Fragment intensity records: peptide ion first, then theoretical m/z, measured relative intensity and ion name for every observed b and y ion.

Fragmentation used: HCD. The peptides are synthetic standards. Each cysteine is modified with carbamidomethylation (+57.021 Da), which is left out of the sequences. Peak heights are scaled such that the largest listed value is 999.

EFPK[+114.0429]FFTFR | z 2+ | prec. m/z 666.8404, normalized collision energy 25
175.119 10 y1
277.118 20 b2
322.187 10 y2
423.235 30 y3
528.785 999 y7 2+
570.303 50 y4
602.319 30 y8 2+
717.372 80 y5
959.510 20 y6
1056.562 130 y7

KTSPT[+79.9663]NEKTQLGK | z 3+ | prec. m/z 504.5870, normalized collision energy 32
147.113 350 y1
204.134 775 y2
230.150 200 b2
273.666 50 y5 2+
317.182 150 b3
317.218 400 y3
337.713 125 y6 2+
402.235 75 y7 2+
414.235 125 b4
445.277 150 y4
459.256 150 y8 2+
546.325 999 y5
598.290 100 y10 2+
641.806 150 y11 2+
674.420 400 y6
692.329 225 y12 2+
803.462 200 y7
917.505 250 y8

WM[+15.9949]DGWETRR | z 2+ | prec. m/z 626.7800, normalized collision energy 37
175.119 519 y1
331.220 10 y2
334.122 20 b2
374.198 10 y5 2+
402.709 999 y6 2+
432.268 60 y3
460.223 90 y7 2+
533.740 20 y8 2+
561.310 40 y4
747.390 20 y5
804.411 50 y6
919.438 20 y7

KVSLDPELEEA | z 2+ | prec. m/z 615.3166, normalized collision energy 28
219.098 420 y2
228.171 58 b2
315.203 43 b3
320.687 14 b6 2+
348.140 145 y3
385.208 72 b7 2+
428.287 188 b4
441.750 145 b8 2+
461.224 58 y4
506.271 246 b9 2+
543.314 666 b5
570.793 203 b10 2+
640.366 29 b6
687.320 217 y6
769.409 724 b7
802.346 29 y7
882.493 753 b8
1011.536 999 b9
1140.578 72 b10